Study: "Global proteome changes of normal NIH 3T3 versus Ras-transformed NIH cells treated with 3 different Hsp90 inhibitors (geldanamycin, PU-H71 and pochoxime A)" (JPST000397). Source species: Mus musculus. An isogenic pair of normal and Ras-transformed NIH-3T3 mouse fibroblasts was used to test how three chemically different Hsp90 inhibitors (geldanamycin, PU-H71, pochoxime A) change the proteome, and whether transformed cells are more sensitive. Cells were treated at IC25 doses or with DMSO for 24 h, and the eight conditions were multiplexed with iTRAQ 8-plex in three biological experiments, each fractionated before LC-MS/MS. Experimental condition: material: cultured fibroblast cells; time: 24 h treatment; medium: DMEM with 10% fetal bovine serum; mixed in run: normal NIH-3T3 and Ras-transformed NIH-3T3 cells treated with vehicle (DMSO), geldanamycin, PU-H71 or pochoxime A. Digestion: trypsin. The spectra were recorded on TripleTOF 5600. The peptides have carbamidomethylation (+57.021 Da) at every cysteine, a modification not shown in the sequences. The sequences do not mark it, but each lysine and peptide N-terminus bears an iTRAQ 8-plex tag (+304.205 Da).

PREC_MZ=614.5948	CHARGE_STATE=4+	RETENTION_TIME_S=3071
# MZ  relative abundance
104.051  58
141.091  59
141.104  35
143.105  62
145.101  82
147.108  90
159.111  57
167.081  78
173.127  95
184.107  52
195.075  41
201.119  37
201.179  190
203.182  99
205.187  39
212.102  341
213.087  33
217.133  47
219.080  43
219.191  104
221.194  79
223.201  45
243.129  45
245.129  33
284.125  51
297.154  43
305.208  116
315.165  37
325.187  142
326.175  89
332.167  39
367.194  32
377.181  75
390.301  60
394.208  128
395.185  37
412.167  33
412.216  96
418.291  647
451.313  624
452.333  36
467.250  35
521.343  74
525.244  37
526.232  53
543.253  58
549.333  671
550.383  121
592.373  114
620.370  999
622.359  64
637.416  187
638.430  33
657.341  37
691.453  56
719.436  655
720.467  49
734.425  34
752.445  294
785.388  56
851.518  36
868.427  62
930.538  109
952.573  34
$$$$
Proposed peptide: LMAVPNLSMLETVDSVK [firm]
Modified residues: only the fixed ones; Elemental formula: C94[13C]14H187N25[15N]2O32S2; Theoretical neutral mass: 2454.3687 Da; Bonds covered: 11 of 16; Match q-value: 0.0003; From protein: Pyridoxal phosphate homeostasis protein (Plpbp, Q9Z2Y8); Position in protein: 105-121; Species: Mus musculus
Fragment assignments: 620.370 b3, 549.333 b2, 719.436 b4, 418.291 b1, 451.313 y1, 212.102 internal PN, 752.445 y4, 637.416 y3, 325.187 internal PNL, 550.383 y2, 592.373 a3, 930.538 b6, 412.216 internal PNLS, 521.343 a2, 390.301 a1, 543.253 internal PNLSM, 104.051 immonium M, 184.107 internal PN-CO, 217.133 internal ML-CO, 297.154 internal NLS-H2O, 219.080 internal SM, 315.165 internal NLS, 851.518 y5, 952.573 y6, 734.425 y4-H2O, 245.129 internal ML